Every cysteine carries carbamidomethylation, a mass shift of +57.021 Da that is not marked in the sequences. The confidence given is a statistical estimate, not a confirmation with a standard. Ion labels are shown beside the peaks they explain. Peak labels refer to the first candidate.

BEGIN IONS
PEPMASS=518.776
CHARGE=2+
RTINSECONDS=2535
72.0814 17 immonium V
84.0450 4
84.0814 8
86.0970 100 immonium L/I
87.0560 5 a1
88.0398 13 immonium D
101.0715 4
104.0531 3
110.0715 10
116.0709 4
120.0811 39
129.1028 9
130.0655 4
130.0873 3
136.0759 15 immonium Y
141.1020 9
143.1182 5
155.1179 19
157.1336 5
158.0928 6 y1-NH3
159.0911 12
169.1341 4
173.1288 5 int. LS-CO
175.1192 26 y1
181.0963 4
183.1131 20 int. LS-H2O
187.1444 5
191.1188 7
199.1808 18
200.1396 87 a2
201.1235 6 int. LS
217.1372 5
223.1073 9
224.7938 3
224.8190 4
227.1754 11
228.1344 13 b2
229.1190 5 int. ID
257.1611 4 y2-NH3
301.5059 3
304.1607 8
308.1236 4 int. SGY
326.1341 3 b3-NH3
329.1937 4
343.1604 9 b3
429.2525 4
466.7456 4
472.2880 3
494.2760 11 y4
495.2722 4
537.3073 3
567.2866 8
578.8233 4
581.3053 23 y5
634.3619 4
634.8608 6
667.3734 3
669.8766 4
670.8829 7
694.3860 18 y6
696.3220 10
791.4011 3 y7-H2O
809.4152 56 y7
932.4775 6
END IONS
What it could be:
1) NIDLSGYVR	99%
Modified residues: none
Chemical formula: C45H73N13O15
Intensity explained: 60%
Bonds covered: 5 of 8
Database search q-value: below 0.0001
Protein's organism: Streptomyces peucetius

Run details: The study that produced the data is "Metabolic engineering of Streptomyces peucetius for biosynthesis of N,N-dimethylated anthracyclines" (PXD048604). Sample species: Streptomyces peucetius subsp. caesius. The protein sample was treated with trypsin for digestion. These are HCD spectra acquired on Q Exactive HF.